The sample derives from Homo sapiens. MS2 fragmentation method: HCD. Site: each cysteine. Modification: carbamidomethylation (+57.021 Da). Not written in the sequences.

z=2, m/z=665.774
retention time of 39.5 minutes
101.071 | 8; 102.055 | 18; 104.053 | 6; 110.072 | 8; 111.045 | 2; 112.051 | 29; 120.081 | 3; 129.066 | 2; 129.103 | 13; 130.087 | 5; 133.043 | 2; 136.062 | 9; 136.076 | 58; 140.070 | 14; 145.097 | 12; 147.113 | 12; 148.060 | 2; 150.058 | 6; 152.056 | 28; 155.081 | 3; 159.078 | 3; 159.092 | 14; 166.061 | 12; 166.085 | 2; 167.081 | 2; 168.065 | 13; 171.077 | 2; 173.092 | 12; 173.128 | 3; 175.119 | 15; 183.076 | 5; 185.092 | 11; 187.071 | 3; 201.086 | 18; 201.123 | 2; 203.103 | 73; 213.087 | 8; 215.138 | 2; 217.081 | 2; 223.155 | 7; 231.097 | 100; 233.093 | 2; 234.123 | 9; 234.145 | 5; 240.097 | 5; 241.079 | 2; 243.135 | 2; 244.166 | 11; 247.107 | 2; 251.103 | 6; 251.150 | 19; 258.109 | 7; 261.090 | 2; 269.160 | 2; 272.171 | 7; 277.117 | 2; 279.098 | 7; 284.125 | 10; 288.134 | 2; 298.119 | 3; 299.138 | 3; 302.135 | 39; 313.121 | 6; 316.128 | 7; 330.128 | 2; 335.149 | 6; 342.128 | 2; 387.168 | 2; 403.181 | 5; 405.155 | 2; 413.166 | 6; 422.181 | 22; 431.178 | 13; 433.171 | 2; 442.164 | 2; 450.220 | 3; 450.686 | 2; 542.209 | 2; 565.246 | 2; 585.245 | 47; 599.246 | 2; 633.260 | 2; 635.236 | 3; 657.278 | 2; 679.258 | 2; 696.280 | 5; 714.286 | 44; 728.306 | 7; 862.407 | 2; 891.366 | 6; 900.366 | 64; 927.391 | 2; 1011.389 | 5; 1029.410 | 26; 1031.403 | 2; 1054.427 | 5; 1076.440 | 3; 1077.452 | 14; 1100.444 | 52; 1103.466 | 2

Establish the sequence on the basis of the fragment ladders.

The precursor appears at m/z 665.774 with charge 2+; its neutral mass is 1329.533 Da.

y fragments, read from the C-terminus, starting with one water and one proton (19.018):
y1 175.119: +156.101 = R
y2 335.149: +160.030 = C(+57.02)
y3 422.181: +87.032 = S
y4 585.245: +163.064 = Y
y5 714.286: +129.041 = E
y6 900.366: +186.080 = W
y7 1029.410: +129.044 = E
y8 1100.444: +71.034 = A
From: last y ion; to: whole peptide (MH+); difference: 230.10 = a gap, perhaps E + T, or M + V

The b series goes from the N-terminus, and its starting value is a proton (1.007):
b2 231.097: +230.090 = a gap, perhaps E + T, or M + V
b3 302.135: +71.038 = A
b4 431.178: +129.043 = E

That gives <230.090>AEWEYSCR; these steps do not settle the rest.

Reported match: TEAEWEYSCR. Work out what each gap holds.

The gap of 230.090 is TE, calculated 230.090.
The whole peptide comes to 1329.530 Da, against 1329.533 measured.

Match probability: 99%
Peak assignments: 102.055 E immonium, 133.043 C(cam) immonium, 136.076 Y immonium, 159.092 W immonium, 173.092 EA-CO internal, 175.119 y(1), 183.076 EA-H2O internal, 201.086 EA internal, 203.103 a(2), 213.087 b(2)-H2O, 231.097 b(2), 233.093 YS-H2O internal, 251.103 YS internal, 284.125 b(3)-H2O, 288.134 EW-CO internal, 298.119 EW-H2O internal, 302.135 b(3), 316.128 EW internal, 330.128 EAE internal, 335.149 y(2), 387.168 AEW internal, 403.181 a(4), 405.155 y(3)-NH3, 413.166 b(4)-H2O, 422.181 y(3), 431.178 b(4), 450.686 y(6)(2+), 542.209 y(8)-NH3(2+), 585.245 y(4), 599.246 b(5)-H2O, 696.280 y(5)-H2O, 714.286 y(5), 900.366 y(6), 1011.389 y(7)-H2O, 1029.410 y(7), 1100.444 y(8)